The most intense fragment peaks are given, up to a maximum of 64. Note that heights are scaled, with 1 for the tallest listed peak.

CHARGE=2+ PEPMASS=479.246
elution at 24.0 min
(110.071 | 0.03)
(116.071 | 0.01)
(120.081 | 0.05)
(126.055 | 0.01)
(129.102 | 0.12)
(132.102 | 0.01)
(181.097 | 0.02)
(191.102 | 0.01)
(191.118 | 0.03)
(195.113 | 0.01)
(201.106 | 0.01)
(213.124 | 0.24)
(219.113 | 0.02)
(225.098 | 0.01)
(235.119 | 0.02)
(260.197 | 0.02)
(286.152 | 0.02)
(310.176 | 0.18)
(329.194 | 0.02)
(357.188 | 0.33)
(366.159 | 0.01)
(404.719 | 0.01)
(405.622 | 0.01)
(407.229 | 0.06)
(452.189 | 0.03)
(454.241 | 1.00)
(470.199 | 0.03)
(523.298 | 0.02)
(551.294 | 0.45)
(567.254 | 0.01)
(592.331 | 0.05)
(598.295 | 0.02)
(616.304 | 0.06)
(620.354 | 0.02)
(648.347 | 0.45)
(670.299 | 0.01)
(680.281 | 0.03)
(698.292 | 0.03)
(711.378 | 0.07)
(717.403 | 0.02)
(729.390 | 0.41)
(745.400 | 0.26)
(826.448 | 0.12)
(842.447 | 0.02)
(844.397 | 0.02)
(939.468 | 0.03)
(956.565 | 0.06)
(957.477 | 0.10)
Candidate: MPHSSSAKL
Reliability: 0.99
Calculated monoisotopic mass: 956.4750 Da; Cleavages seen: 5 of 8; From protein: Palmitoyltransferase ZDHHC5 (ZDHHC5, Q9C0B5); Position in protein: 367-375; Species: Homo sapiens; Measured neutral mass: 956.477 Da; Order not shown by the fragments: S4-A7
Fragment matches: imm(H) 110.071 | y1 132.102 | a2 201.106 | y2 260.197 | b3 366.159 | y8-H2O²⁺ 404.719 | y6 592.331 | a7 670.299 | b7-H2O 680.281 | b7 698.292 | y7-H2O 711.378 | y7 729.390 | y8 826.448 | p 957.477

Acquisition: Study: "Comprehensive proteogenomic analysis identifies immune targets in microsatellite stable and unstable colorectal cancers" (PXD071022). The biological source of the sample is Homo sapiens. HLA class I immunopeptidomics of primary colorectal tumours was combined with matched RNA-seq. The aim was to find tumour-associated and aberrantly expressed tumour-specific antigens, and to test whether microsatellite-stable tumours are antigen poor compared with microsatellite-unstable ones. Each tumour gave one immunoprecipitation, injected twice. The sample: material: primary tumor tissue (large intestine); clinical group: colorectal adenocarcinoma; extract: HLA class I peptides (W6/32 immunoprecipitation). No digest: the peptides were measured without adding a protease. The experiment used Orbitrap Ascend as its mass spectrometer.